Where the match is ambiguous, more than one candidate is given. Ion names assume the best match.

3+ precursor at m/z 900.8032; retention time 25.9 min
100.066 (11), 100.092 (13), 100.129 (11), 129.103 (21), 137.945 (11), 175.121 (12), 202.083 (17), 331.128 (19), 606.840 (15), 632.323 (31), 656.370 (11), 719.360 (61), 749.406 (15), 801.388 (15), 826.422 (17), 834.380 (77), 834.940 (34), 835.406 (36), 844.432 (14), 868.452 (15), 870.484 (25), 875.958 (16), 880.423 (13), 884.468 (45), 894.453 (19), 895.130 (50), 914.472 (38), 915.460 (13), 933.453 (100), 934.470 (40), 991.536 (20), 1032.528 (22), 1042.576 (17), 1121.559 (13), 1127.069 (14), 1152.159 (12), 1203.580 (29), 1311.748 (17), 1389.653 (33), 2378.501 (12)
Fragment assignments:
  933.453 y_9
  834.380 y_8
  719.360 y_7
  895.130 precursor-NH3+++
  884.468 b_17++
  914.472 b_8
  834.940 b_16++
  1389.653 y_14
  632.323 y_6
  1203.580 y_12
  1032.528 y_10
  991.536 b_19++
  331.128 b_3
  1042.576 b_9
  202.083 b_2
  1311.748 b_12
  826.422 b_16-NH3++
  875.958 b_17-NH3++
  749.406 b_14++
  801.388 b_7
  606.840 b_11++
  1127.069 b_22++
  175.121 y_1
  656.370 b_12++
Call: SNETVNRIKGLVGEGNVVDSPSAMAR (confidence 99%)
Error: +8.0 ppm; Share of listed intensity explained: 72%; Backbone bonds with an ion: 15 of 25; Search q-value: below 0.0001; Source protein: CO dehydrogenase flavoprotein-like, FAD-binding, subdomain 2 (DEACI_0106, A0A8S0VVH4); Species: Acididesulfobacillus acetoxydans; Neutral mass: 2699.388 Da; Stretches of unproven order: S1-N2, T4-R7, G10-L11, G13-E14, G15-N16, P21-S22, A23-A25

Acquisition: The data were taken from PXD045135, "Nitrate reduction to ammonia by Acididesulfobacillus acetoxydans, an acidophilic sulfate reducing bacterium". Derived from Acididesulfobacillus acetoxydans. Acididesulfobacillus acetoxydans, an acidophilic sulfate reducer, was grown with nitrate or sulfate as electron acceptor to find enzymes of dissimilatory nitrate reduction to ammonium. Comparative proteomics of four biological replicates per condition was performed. Sample details: strain: DSM 29876; material: cells; medium: anoxic basal medium with glycerol and yeast extract; time: mid-exponential phase; treatment: sulfate as electron acceptor (20 mM sulfate). Digestion enzyme: trypsin. Fragment spectra were generated by HCD and measured on Orbitrap Exploris 480.